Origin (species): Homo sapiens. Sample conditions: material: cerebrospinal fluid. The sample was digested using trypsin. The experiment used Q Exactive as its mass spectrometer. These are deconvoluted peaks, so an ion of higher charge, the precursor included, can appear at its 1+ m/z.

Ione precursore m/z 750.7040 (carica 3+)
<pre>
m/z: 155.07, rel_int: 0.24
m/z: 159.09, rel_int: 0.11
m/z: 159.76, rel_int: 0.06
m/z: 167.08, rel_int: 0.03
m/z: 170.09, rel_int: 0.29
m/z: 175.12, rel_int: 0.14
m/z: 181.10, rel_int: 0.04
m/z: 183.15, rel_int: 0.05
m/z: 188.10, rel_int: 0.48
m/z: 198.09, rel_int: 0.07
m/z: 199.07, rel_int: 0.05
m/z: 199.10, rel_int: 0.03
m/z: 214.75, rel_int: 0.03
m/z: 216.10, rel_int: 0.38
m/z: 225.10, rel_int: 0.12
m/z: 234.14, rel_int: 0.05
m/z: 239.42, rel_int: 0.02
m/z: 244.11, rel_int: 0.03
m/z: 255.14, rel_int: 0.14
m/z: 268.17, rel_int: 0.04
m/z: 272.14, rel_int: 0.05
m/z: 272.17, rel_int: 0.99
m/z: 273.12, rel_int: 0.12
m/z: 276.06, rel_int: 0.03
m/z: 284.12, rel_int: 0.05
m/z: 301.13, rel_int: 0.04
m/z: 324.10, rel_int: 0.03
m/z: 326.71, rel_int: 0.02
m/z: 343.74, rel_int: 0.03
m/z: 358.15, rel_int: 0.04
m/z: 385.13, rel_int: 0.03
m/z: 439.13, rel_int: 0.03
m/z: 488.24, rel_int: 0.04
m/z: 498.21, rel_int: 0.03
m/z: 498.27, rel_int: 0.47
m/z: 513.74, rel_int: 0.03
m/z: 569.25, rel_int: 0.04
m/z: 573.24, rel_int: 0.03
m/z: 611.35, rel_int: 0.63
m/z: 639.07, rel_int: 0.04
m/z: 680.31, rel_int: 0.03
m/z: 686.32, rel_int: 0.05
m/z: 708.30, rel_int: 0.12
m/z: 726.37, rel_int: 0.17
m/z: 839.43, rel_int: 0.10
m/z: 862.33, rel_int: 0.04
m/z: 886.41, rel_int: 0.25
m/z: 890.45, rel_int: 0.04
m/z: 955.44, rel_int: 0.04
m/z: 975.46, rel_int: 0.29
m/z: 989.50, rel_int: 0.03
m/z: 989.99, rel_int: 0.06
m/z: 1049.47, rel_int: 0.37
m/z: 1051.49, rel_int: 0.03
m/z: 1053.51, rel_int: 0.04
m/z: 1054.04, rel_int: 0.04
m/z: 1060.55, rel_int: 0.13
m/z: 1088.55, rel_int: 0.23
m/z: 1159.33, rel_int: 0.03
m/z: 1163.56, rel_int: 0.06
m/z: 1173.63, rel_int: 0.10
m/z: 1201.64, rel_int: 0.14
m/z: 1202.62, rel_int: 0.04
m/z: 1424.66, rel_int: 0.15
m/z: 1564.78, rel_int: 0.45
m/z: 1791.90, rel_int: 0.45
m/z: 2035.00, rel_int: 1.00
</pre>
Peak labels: none
Putative IDs: no reliable match
Precursor neutral mass: 2249.090 Da